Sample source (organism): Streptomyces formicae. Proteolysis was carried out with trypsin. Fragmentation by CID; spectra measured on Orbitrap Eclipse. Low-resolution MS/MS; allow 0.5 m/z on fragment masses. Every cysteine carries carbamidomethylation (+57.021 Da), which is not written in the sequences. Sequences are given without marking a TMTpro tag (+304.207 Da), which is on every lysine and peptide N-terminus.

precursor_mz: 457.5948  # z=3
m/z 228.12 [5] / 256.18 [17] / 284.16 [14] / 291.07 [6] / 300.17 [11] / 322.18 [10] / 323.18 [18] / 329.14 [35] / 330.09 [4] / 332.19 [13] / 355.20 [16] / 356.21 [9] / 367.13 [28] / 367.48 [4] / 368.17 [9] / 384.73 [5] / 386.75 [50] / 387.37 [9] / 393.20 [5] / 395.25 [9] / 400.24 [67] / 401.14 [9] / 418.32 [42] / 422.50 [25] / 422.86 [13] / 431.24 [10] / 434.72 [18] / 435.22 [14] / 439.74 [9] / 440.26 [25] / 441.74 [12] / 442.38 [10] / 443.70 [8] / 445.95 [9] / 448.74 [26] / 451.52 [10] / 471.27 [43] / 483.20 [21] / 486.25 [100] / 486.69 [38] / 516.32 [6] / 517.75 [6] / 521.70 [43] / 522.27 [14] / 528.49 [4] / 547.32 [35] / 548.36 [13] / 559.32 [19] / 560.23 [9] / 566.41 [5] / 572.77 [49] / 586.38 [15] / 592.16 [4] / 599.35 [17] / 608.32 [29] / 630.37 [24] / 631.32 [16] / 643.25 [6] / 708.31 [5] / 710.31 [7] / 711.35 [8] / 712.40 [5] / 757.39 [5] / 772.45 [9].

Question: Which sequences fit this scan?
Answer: IPAGEQAAPGR
Confidence: 0.99

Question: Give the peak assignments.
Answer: 300.17 is y6++ | 329.14 is y3+ | 386.75 is b5++ | 393.20 is y8++ | 400.24 is y4+ | 401.14 is y4+ iso1 | 418.32 is b1+ | 471.27 is y5+ | 486.25 is b7++ | 521.70 is b8++ | 586.38 is b3+ | 599.35 is y6+ | 772.45 is b5+

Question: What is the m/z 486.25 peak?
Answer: You are looking at b7++ at m/z 486.25, which corresponds to the first 7 residues (IPAGEQA), charge 2+.

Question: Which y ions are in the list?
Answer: y3, y4, y5, y6 and y8.

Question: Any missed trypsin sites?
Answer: No site was missed.

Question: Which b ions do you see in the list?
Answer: b1, b3, b5, b7 and b8.